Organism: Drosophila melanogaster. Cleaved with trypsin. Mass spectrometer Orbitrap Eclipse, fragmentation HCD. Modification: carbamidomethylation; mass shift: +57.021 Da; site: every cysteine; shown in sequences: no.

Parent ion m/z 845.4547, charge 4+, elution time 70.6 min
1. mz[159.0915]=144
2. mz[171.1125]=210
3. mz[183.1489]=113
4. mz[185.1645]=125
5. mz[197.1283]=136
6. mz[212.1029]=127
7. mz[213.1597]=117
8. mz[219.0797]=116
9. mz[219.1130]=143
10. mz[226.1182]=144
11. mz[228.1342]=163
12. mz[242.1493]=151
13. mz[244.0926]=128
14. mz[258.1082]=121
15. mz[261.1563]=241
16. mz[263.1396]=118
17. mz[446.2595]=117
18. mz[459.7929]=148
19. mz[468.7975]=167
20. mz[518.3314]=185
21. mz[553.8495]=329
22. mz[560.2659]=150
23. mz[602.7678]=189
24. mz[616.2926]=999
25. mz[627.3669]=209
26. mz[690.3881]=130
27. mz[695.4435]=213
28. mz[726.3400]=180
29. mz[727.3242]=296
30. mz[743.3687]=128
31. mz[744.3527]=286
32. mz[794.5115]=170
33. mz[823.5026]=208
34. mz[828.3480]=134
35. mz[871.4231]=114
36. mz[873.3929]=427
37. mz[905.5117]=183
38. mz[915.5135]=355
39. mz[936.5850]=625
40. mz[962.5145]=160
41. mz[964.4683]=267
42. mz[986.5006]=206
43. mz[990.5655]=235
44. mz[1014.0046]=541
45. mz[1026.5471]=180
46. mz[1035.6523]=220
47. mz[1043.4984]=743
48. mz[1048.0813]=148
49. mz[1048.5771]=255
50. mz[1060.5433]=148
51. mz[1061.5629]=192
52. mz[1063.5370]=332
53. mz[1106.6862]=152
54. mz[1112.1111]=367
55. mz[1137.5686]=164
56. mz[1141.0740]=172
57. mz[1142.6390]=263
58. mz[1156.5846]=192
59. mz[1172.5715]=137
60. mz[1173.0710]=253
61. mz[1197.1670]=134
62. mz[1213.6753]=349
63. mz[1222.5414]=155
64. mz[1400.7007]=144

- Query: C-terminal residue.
  Lysine [K].

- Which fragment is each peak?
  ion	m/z
y2	261.1563
y5	616.2926
y6	744.3527
y7	873.3929
y9	1043.4984
y10	1156.5846
y17^2	964.4683
y18^2	1014.0046
y19^2	1063.5370
y21^2	1172.5715
b2	171.1125
b3	242.1493
b9	823.5026
b10	936.5850
b10^2	468.7975
b11	1035.6523
b11^2	518.3314
b12	1106.6862
b12^2	553.8495
b13^2	627.3669
b18^2	905.5117
b20^2	990.5655
b21^2	1048.0813
b22^2	1112.1111
b24^2	1197.1670
y6-H2O	726.3400
y6-NH3	727.3242
b10-H2O^2	459.7929
internal-LV-CO	185.1645
internal-LV	213.1597
internal-AM(+15.99)	219.0797
internal-QP	226.1182
internal-DQ	244.0926
internal-EQ	258.1082
b21^2 M+1	1048.5771
y21^2 M+1	1173.0710

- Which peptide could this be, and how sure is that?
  {"GLAPKLVGSLVAM(+15.99)VVSDRVADQLGLEQPEENK": "99%"}
Probable co-eluting peptide: WNTDNTLFTEVAVQDQLLEGLK [z=3] - y4 446.2595, y8 915.5135, y10 1142.6390, y11 1213.6753, b10 1222.5414